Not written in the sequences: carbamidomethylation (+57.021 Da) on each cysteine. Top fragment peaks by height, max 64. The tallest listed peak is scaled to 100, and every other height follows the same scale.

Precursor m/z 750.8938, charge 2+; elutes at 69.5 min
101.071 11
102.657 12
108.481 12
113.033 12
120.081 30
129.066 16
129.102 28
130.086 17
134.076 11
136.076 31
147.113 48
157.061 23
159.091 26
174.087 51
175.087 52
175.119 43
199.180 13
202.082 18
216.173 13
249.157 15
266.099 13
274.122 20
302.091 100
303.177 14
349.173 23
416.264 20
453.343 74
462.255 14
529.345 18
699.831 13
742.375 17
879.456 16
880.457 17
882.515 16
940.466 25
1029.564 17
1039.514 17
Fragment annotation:
147.113  y_1
349.173  y_3
462.255  y_4
882.515  y_8
1029.564  y_9
940.466  b_8
1039.514  b_9
129.102  y_1-H2O
130.086  y_1-NH3
742.375  parent-NH3++
101.071  Q immonium
120.081  F immonium
Candidate: TNQQFHLAVLSDK
Chance of being right: 0.99
Competing matches: none close
Mods: none | Calculated monoisotopic mass: 1499.7732 Da | Matched intensity: 29% | Bonds covered: 6 of 12 | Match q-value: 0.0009 | Observed mass: 1499.773 Da | Order not shown by the fragments: T1-Q4, H6-A8, S11-D12

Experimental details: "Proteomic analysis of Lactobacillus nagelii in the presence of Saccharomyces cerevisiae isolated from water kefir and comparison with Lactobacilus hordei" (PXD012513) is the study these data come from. Sample details: organism: Liquorilactobacillus hordei; strain: TMW 1.1822; material: whole culture cells; treatment: none (single culture); time: 10 hour; medium: water kefir medium. The digestion used trypsin. Instrument: Q Exactive HF (fragmentation by HCD).